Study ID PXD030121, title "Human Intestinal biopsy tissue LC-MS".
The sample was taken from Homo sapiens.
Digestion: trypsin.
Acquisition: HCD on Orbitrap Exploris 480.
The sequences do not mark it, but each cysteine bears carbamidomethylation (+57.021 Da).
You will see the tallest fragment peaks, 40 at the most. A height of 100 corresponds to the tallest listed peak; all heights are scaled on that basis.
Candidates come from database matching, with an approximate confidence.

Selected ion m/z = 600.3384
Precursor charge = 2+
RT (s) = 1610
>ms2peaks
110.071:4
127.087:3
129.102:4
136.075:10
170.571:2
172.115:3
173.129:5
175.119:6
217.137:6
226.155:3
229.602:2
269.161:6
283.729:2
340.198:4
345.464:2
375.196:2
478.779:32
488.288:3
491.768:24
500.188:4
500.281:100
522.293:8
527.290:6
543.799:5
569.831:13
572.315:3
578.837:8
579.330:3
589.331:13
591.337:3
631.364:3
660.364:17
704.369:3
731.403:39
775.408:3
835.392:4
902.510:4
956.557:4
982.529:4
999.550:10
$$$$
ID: LSPK(carb)AATLAER, probability 0.90
Modified residues: carbamylation on K4; Monoisotopic mass: 1198.6670 Da; Explained intensity: 67%; Backbone bonds with an ion: 9 of 10; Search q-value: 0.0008; Protein match: Serpin H1 (SERPINH1, P50454); Species: Homo sapiens; Precursor neutral mass: 1198.662 Da; Residues the ladder does not order: A9-E10
Fragment matches:
ion	m/z
a2	173.129
y1	175.119
internal PK(carb)	269.161
internal PK(carb)A	340.198
y3	375.196
y4	488.288
y9-NH3++	491.768
y9++	500.281
b5-H2O	522.293
y10++	543.799
y5	589.331
p-H2O++	591.337
y6	660.364
y7	731.403
y8	902.510
y9-NH3	982.529
y9	999.550